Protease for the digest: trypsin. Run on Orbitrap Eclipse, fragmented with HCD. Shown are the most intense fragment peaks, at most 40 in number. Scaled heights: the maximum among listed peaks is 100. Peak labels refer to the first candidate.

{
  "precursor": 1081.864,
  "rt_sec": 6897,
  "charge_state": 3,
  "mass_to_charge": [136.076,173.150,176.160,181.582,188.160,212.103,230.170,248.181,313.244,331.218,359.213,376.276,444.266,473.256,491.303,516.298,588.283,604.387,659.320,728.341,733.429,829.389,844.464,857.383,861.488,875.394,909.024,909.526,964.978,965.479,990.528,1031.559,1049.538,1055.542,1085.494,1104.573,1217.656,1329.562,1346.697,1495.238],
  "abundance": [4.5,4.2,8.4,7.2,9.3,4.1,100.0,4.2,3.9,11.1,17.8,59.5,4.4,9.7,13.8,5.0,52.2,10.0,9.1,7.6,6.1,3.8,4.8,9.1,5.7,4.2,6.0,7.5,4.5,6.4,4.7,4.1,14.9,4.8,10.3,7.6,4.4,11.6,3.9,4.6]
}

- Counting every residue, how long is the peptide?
  The peptide has 21 residues.

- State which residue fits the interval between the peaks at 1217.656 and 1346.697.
  The gap is 129.041, which matches glutamate (E), residue mass 129.043.

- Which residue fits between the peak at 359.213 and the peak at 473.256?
  Measured gap 114.043 versus residue mass 114.043: a match to asparagine (N).

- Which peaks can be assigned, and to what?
  y1 +K(+229.16) 376.276
y2 +D 491.303
y3 +I 604.387
y4 +E 733.429
y5 +Q 861.488
y6 +E 990.528
y7 +N 1104.573
y8 +I 1217.656
y9 +E 1346.697
y11++ +IK(+229.16) 909.024
b1 +(+229.16)-E 359.213
b2 +N 473.256
b3 +D 588.283
b4 +A 659.320
y5-NH3 844.464
b5-H3PO4 728.341
b6-H3PO4 857.383
b8-H3PO4 1085.494
b10-H3PO4 1329.562
b13-H3PO4++ 964.978
a1 331.218
tag ion 230.170
y11++ 13C 909.526
b13-H3PO4++ 13C 965.479

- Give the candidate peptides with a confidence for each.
  1. (+229.16)-ENDAS(+79.97)EIDEDIK(+229.16)EINEQEIDK(+229.16) [firm, 99%]

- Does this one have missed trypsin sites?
  Missed cleavages: 1; C-terminal to K12.

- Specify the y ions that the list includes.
  y1, y2, y3, y4, y5, y6, y7, y8, y9 and y11.